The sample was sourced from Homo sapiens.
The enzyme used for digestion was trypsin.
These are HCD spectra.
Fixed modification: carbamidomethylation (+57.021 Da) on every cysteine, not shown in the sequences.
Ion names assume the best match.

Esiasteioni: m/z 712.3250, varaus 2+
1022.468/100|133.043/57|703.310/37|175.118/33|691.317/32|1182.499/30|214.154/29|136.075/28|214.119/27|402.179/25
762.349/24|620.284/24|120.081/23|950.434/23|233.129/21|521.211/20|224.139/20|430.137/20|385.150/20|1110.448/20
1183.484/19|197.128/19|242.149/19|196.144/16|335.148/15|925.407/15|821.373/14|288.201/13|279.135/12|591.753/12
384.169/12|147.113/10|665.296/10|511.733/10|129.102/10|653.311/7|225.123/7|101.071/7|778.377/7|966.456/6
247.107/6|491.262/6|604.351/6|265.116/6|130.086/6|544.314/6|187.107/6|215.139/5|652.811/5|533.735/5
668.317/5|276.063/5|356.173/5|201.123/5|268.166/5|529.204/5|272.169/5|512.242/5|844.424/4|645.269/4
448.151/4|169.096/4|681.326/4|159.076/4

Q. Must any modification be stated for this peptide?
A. None to report.

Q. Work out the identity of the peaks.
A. 1022.468 = y_9, 133.043 = imm(C(cam)), 175.118 = y_1, 691.317 = y_6, 1182.499 = y_10, 214.154 = a_2, 136.075 = imm(Y), 402.179 = b_3, 762.349 = y_7, 620.284 = y_5, 521.211 = y_4, 224.139 = b_2-H2O, 385.150 = b_3-NH3, 242.149 = b_2, 335.148 = y_2, 591.753 = y_10^2+, 384.169 = b_3-H2O, 511.733 = y_9^2+, 225.123 = b_2-NH3, 101.071 = a_1, 645.269 = b_5-NH3

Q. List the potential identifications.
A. QLCPYAAVGECR, 85% / none of these, 15%